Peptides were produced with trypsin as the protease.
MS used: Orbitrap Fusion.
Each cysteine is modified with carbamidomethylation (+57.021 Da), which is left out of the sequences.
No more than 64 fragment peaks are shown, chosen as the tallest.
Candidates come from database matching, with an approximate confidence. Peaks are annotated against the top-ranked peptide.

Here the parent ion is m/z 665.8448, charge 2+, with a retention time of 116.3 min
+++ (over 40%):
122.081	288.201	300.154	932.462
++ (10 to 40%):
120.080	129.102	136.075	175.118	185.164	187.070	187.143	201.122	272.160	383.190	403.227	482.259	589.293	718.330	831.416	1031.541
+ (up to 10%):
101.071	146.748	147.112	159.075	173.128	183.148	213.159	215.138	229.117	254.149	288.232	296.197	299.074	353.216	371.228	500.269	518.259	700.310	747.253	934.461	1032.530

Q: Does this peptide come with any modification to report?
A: Nope.

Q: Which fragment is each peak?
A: a2 159.075, VT-CO internal 173.128, y1 175.118, LV-CO internal 185.164, b2 187.070, TI-CO internal 187.143, VT internal 201.122, LV internal 213.159, TI internal 215.138, DL internal 229.117, a3 272.160, y2 288.201, b3 300.154, y3 403.227, b5-H2O 482.259, b5 500.269, y4 518.259, y5 589.293, y6 718.330, y7 831.416, y8 932.462

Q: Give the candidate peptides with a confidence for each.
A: ADLVTIEADDIR
Probability: 99%
Also possible: none close

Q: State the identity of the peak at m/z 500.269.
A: m/z 500.269 is due to b5, that is, the first 5 residues (ADLVT), charge 1+.

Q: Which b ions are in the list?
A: b2, b3 and b5.